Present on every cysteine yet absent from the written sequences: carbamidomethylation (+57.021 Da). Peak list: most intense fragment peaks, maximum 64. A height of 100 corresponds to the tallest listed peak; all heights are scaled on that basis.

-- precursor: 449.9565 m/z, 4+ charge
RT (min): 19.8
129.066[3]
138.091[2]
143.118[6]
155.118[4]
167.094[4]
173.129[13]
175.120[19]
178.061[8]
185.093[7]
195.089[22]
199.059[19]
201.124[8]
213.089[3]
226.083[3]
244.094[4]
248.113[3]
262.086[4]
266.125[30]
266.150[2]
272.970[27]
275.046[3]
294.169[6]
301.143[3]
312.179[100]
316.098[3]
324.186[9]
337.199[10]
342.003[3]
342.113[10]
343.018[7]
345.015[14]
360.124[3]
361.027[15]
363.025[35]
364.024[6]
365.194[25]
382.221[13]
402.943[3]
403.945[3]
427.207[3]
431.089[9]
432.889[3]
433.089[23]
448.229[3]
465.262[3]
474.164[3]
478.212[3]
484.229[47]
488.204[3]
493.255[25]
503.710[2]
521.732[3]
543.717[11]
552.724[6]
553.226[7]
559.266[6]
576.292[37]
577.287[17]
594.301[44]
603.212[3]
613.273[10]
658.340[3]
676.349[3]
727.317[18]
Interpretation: GHAVQTVETM[+15.9949]NEGDHR
Confidence: firm, 99%
Molecular formula: C71H113N25O28S; Share of listed intensity explained: 62%; Protein match: Gem-associated protein 6 (GEMIN6, Q8WXD5); Position in protein: 62-77; Taxon: Homo sapiens
Fragment matches:
| m/z | ion |
|---|---|
| 312.179 | y2+ |
| 484.229 | y4+ |
| 594.301 | b6+ |
| 576.292 | b6-H2O+ |
| 266.125 | b3+ |
| 365.194 | b4+ |
| 493.255 | b5+ |
| 195.089 | b2+ |
| 175.120 | y1+ |
| 727.317 | y6+ |
| 173.129 | int. TV-CO |
| 543.717 | y9-H2O++ |
| 613.273 | y5+ |
| 337.199 | a4+ |
| 201.124 | int. TV |
| 553.226 | y9++ 13C |
| 294.169 | y2-H2O+ |
| 552.724 | y9++ |
| 244.094 | int. NE |
| 262.086 | int. M[+15.9949]N |
| 167.094 | a2+ |
| 488.204 | y8++ |
| 465.262 | a5+ |
| 676.349 | b7-NH3+ |
| 427.207 | y3+ |
| 248.113 | b3-H2O+ |
| 226.083 | int. NE-H2O |
| 478.212 | y12+++ |

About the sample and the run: Taxon: Homo sapiens. Fragmentation was done with HCD.